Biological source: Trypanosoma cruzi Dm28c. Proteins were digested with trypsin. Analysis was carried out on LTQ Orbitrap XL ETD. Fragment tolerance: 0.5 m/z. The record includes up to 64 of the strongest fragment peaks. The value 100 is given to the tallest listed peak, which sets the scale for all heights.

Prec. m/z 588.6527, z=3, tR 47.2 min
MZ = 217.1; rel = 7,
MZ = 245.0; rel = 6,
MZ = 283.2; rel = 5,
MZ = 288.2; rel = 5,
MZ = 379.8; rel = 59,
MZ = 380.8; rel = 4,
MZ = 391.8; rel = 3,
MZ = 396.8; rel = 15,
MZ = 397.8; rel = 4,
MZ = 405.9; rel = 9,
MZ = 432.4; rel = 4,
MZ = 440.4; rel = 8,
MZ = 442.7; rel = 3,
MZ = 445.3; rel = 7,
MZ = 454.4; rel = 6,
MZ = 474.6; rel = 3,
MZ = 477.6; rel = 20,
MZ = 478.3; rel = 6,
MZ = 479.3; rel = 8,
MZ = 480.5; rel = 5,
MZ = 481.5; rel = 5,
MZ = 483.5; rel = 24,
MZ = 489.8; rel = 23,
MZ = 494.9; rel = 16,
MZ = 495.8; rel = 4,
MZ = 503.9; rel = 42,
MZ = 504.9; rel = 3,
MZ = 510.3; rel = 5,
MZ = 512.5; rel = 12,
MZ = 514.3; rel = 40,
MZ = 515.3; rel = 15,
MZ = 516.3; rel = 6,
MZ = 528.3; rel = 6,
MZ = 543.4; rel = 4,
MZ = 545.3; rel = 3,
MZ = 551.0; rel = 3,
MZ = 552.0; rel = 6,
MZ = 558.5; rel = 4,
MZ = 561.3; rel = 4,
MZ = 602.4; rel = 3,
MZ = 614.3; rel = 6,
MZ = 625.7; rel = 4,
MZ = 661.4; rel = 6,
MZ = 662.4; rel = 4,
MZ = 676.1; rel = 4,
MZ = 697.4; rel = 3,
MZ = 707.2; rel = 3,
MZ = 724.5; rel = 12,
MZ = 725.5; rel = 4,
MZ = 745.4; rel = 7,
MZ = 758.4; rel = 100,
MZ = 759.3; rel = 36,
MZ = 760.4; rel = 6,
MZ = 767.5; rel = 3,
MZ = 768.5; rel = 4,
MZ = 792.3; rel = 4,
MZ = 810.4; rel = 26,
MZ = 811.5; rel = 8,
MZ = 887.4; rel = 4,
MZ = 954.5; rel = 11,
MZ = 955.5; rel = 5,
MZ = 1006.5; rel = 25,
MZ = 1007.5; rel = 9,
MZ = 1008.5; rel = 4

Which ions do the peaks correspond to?
y4 514.3, y5 661.4, y6 758.4, y6++ 379.8, y8 954.5, y8++ 477.6, b3 283.2, b7 697.4, b8 810.4, b8++ 405.9, b10 1006.5, b10++ 503.9, b8-H2O++ 396.8, b10-H2O++ 494.9, y4 13C 515.3, y6 13C 759.3, b8 13C 811.5, y8 13C 955.5, b10 13C 1007.5

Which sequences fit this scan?
PGKPTDTLPVPFPNQR 99%

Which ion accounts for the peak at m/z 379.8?
At m/z 379.8 the ion is y6++, which denotes the last 6 residues (PFPNQR), charge 2+.

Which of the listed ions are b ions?
b3, b7, b8 and b10.